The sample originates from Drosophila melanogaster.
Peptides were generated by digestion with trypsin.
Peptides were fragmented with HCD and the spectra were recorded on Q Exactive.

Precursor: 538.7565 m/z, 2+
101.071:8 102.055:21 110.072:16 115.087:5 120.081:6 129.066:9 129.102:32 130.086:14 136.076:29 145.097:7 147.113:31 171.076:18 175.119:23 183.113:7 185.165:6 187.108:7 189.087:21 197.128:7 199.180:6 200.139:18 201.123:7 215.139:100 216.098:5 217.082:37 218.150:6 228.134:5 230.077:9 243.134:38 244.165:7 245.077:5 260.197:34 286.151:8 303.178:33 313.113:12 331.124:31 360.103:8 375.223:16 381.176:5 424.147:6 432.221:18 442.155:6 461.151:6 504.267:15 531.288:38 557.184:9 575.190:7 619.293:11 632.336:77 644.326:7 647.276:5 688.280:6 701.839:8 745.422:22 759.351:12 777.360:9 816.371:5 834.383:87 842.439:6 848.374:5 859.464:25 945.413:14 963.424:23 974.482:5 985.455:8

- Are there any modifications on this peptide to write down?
  No modifications to list.

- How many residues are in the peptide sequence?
  It has 10 residues.

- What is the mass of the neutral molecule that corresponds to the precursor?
  It comes to 1075.498 Da, via (m/z − 1.00728) × 2.

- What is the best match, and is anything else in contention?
  LEGGTDEDLK
ID confidence: 0.99

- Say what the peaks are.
  - 102.055: imm(E)
- 129.102: y1-H2O+
- 130.086: y1-NH3+
- 147.113: y1+
- 215.139: a2+
- 216.098: internal GGT
- 243.134: b2+
- 260.197: y2+
- 331.124: internal GGTD
- 360.103: internal DED
- 375.223: y3+
- 461.151: internal TDED
- 504.267: y4+
- 619.293: y5+
- 759.351: y7-H2O+
- 777.360: y7+
- 816.371: y8-H2O+
- 834.383: y8+
- 945.413: y9-H2O+
- 963.424: y9+

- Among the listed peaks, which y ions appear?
  y1, y2, y3, y4, y5, y7, y8 and y9.

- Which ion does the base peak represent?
  Ion: a2+. m/z: 215.139. Corresponds to the first 2 residues (LE), charge 1+, minus CO.